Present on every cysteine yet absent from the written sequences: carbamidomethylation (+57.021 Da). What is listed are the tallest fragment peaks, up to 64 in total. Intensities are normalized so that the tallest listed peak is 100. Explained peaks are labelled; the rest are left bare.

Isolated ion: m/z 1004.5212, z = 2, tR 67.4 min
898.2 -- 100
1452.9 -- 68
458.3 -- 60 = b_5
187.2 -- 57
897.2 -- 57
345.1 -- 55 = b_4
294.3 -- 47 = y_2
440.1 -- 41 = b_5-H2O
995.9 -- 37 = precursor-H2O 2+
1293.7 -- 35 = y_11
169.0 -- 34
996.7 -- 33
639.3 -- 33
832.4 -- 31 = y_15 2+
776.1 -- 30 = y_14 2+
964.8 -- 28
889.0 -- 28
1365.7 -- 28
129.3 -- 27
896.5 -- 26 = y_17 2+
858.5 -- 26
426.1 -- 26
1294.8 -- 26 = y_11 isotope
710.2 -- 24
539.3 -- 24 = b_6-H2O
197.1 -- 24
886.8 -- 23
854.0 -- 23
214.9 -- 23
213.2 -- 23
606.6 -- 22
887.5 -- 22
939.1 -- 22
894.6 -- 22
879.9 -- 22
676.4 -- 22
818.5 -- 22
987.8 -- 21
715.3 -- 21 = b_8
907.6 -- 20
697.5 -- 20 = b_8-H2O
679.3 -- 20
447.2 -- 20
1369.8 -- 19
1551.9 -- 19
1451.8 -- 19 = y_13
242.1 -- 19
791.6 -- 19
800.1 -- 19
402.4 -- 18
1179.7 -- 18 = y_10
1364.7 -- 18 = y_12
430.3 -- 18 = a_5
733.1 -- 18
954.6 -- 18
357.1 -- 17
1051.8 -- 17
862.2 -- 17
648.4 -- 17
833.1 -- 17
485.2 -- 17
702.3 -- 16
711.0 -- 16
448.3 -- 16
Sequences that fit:
- TDGALVSANKLDDTVN[Deamidated]VFK, probability 0.40
Measured neutral mass: 2007.028 Da

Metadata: Sampled organism(s): Methylorubrum extorquens PA1. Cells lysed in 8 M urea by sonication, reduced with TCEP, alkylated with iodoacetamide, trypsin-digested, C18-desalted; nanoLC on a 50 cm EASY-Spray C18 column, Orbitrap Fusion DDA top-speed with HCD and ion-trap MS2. Experimental condition: strain: PA1; material: bacterial cells. The enzyme used for digestion was trypsin. How were the spectra acquired? On Orbitrap Fusion, using HCD. Fragment masses are of low resolution, good to about 0.5 m/z.